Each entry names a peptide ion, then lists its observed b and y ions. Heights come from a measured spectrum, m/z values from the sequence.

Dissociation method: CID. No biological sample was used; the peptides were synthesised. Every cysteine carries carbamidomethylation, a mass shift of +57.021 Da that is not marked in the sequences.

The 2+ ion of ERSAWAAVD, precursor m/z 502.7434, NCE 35
233.113 8 y2
286.151 1 b2
304.150 3 y3
373.183 2 b3
375.187 3 y4
386.690 19 b7++
436.225 100 b8++
438.222 7 y8++
444.220 3 b4
561.267 1 y5
630.299 6 b5
632.304 4 y6
701.337 6 b6
772.374 32 b7
871.442 4 b8
875.437 3 y8

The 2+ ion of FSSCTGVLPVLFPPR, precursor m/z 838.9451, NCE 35
369.224 53 y3
482.170 2 b4
516.293 25 y4
583.218 2 b5
629.377 10 y5
640.240 1 b6
678.379 4 y12++
721.895 15 y13++
728.445 2 y6
739.308 12 b7
825.498 100 y7
852.392 10 b8
938.582 70 y8
949.445 1 b9
1037.651 10 y9
1048.513 6 b10
1094.672 27 y10
1161.597 14 b11
1195.720 13 y11
1308.666 47 b12

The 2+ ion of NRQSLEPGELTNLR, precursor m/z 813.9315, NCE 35
271.151 5 b2
399.210 1 b3
402.246 1 y3
486.242 3 b4
503.294 3 y4
506.246 1 b9++
571.314 3 y10++
599.326 9 b5
613.312 1 b11++
616.378 24 y5
670.334 1 b12++
726.876 2 b13++
728.369 68 b6
745.420 1 y6
756.910 3 y13++
802.442 2 y7
882.443 10 b8
899.495 100 y8
1011.485 25 b9
1028.537 12 y9
1124.569 5 b10
1141.621 6 y10
1225.617 3 b11
1228.653 9 y11
1339.660 9 b12
1356.712 9 y12
1452.744 6 b13

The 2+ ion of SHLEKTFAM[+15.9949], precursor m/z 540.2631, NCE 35
166.053 9 y1
225.098 72 b2
237.090 7 y2
338.182 35 b3
384.159 4 y3
422.222 4 b7++
457.740 8 b8++
467.225 13 b4
485.206 6 y4
496.747 21 y8++
595.320 3 b5
613.301 14 y5
696.367 3 b6
742.344 51 y6
843.436 6 b7
855.428 100 y7
914.473 23 b8

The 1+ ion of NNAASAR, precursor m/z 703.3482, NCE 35
229.093 29 b2
246.156 10 y2
300.130 100 b3
333.188 8 y3
371.167 29 b4
404.225 24 y4
458.199 43 b5
475.262 43 y5
529.237 28 b6
589.305 54 y6

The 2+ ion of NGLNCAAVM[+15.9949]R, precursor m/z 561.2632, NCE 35
172.072 2 b2
175.119 4 y1
285.156 37 b3
322.154 22 y2
362.167 2 y6++
399.199 16 b4
419.189 8 y7++
421.223 37 y3
475.731 12 y8++
492.260 38 y4
504.242 29 y9++
630.266 4 b6
701.304 5 b7
723.328 45 y6
800.372 6 b8
837.371 100 y7
947.407 3 b9
950.455 3 y8

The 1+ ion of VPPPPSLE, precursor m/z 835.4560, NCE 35
445.229 4 y4
542.282 12 y5
639.335 100 y6
688.403 6 b7
736.388 23 y7

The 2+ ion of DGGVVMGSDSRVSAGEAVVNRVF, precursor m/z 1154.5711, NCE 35
634.367 2 y5
745.907 57 y14++
804.473 9 y7
875.448 1 y17++
940.968 2 y18++
990.537 4 y9
1022.497 8 b21++
1061.574 3 y10
1068.547 2 y21++
1072.032 3 b22++
1097.058 100 y22++
1247.568 4 b13
1490.807 2 y14
1504.670 4 b16

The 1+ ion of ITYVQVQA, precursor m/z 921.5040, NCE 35
317.182 1 y3
378.202 2 b3
445.241 9 y4
477.271 7 b4
544.309 4 y5
605.329 21 b5
704.398 100 b6
707.372 7 y6
832.456 69 b7

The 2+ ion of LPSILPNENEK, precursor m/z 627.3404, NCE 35
211.144 5 b2
276.155 2 y2
298.176 8 b3
365.672 2 y6++
390.198 3 y3
411.260 18 b4
422.214 6 y7++
478.756 3 y8++
519.241 2 y4
522.272 4 y9++
524.344 22 b5
570.798 79 y10++
633.284 1 y5
730.337 100 y6
735.440 2 b7
843.421 41 y7
864.483 2 b8
956.505 9 y8
978.525 2 b9
1043.537 23 y9
1107.568 19 b10
1140.589 2 y10

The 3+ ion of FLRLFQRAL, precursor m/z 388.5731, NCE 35
132.102 1 y1
261.160 7 b2
317.687 3 y5++
339.210 5 b5++
359.240 6 y3
374.229 1 y6++
403.240 1 b6++
417.261 2 b3
452.280 100 y7++
481.290 2 b7++
487.299 19 y4
508.822 74 y8++
516.809 7 b8++
530.345 3 b4
634.367 2 y5

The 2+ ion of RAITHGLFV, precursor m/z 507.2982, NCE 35
228.146 2 b2
265.155 15 y2
286.663 2 y5++
290.172 5 b5++
318.682 43 b6++
337.187 1 y6++
341.230 7 b3
375.224 69 b7++
378.239 2 y3
393.729 6 y7++
429.248 7 y8++
435.260 47 y4
442.277 9 b4
448.759 100 b8++
572.319 8 y5
579.336 12 b5
636.358 9 b6
673.367 5 y6
749.442 29 b7
786.451 2 y7
857.488 3 y8

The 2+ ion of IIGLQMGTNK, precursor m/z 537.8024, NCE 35
227.175 20 b2
261.156 2 y2
284.197 8 b3
362.203 3 y3
397.281 6 b4
419.225 6 y4
481.260 10 y9++
525.340 8 b5
550.265 11 y5
656.380 5 b6
678.324 18 y6
713.401 2 b7
791.408 4 y7
814.449 1 b8
848.429 100 y8
928.492 3 b9
961.514 3 y9

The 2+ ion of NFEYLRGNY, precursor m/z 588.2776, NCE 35
182.081 5 y1
262.119 47 b2
296.124 2 y2
353.146 10 y3
391.161 40 b3
440.719 2 b7++
457.722 2 y7++
497.741 26 b8++
509.247 40 y4
531.256 18 y8++
554.225 19 b4
622.331 44 y5
667.309 15 b5
785.394 74 y6
823.410 29 b6
880.431 4 b7
914.437 100 y7
994.474 17 b8